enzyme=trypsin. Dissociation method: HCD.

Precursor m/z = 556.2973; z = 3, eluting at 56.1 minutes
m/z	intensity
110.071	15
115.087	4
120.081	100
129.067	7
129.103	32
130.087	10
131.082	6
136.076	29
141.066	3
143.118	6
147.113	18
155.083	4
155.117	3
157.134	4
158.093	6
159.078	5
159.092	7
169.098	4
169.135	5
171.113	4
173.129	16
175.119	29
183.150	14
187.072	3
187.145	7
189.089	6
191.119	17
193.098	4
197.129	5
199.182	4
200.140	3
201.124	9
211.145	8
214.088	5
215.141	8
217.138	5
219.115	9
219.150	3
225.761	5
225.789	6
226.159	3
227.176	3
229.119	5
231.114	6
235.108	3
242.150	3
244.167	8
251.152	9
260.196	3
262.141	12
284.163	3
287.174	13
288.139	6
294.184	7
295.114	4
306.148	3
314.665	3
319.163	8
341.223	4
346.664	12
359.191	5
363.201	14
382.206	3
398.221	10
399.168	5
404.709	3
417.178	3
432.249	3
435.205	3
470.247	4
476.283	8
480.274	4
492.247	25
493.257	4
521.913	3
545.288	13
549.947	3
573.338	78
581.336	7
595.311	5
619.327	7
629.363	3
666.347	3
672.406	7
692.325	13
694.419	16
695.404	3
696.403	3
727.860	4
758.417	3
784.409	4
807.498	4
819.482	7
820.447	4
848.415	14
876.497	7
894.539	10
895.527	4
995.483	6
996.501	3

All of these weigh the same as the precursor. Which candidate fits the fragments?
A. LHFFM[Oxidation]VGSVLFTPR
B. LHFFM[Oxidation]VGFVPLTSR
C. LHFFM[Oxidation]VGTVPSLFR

Answer: B (LHFFM[Oxidation]VGFVPLTSR).

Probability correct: 0.99
Marked peaks: y1 +R at 175.119, y3 +TS at 363.201, y4 +L at 476.283, y5 +P at 573.338, y5(2+) at 287.174, y6 +V at 672.406, y7 +F at 819.482, y8 +G at 876.497, b2 +LH at 251.152, b3 +F at 398.221, b4 +F at 545.288, b5 +M[Oxidation] at 692.325, b5(2+) at 346.664, b7 +VG at 848.415, b8 +F at 995.483, y1-NH3 at 158.093, int. VP-CO at 169.135, int. PL-CO at 183.150, int. LT-CO at 187.145, int. TS at 189.089, int. VP at 197.129, int. PL at 211.145, int. LT at 215.141, int. FM[Oxidation] at 295.114, imm. H at 110.071, imm. F at 120.081
Looks chimeric with: AFSIITSVFK/2 at m/z 556.82, with y1 at 147.113, b2 at 219.115, y2 at 294.184, b3 at 306.148, y5 at 581.336, y6 at 694.419, y7 at 807.498, y8 at 894.539